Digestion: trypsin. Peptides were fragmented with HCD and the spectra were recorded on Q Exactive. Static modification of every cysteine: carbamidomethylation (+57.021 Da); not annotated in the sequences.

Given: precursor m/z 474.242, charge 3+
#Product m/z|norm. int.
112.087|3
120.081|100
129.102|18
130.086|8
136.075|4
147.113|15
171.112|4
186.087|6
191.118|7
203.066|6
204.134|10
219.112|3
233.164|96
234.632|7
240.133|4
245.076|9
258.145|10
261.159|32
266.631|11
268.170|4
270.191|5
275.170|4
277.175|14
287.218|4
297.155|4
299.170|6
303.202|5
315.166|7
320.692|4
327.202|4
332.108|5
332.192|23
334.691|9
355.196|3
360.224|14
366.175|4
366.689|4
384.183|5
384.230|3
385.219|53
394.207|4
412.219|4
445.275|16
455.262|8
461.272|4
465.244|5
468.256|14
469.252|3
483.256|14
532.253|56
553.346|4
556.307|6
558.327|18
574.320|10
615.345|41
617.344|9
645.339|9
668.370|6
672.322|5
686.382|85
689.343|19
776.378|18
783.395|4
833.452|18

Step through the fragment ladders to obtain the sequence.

Precursor m/z 474.242 at 3+ works out to 1419.704 Da neutral mass.

y series read C-terminus first; origin at water plus a proton (19.018):
y1 147.113: +128.095 = K
y2 275.170: +128.057 = Q
y3 332.192: +57.022 = G
y4 445.275: +113.083 = L/I
y5 574.320: +129.045 = E
y6 689.343: +115.023 = D
y7 776.378: +87.035 = S
Subtract the last y ion from the whole peptide (MH+): 644.33 = an unresolved gap

With a proton (1.007) as the starting point, the b ladder from the N-terminus reads:
b2 270.191: +269.184 = a gap, perhaps L/I + R
b3 385.219: +115.028 = D
b4 532.253: +147.034 = M(+15.99)
b5 645.339: +113.086 = L/I

These singly charged ions give only part of the sequence: <269.184>DM[Oxidation]LSDELGQK. Mass does not tell L from I, so L stands for either.

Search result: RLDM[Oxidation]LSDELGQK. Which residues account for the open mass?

Gap 269.184 -> RL (269.185)
Its calculated mass is 1419.703 Da, and the precursor gives 1419.704.

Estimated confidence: 0.99
Ion assignments:
immonium R-NH3: 112.087
y1-H2O: 129.102
y1-NH3: 130.086
y1: 147.113
y2-NH3: 258.145
b4²⁺: 266.631
b2: 270.191
y2: 275.170
int. LGQ: 299.170
y3-NH3: 315.166
int. SDE: 332.108
y3: 332.192
b6²⁺: 366.689
b3: 385.219
y4: 445.275
b4-CH4SO: 468.256
b4: 532.253
y5-H2O: 556.307
y5: 574.320
a5: 617.344
b5: 645.339
b6-CH4SO: 668.370
y6-NH3: 672.322
y6: 689.343
y7: 776.378
b7-CH4SO: 783.395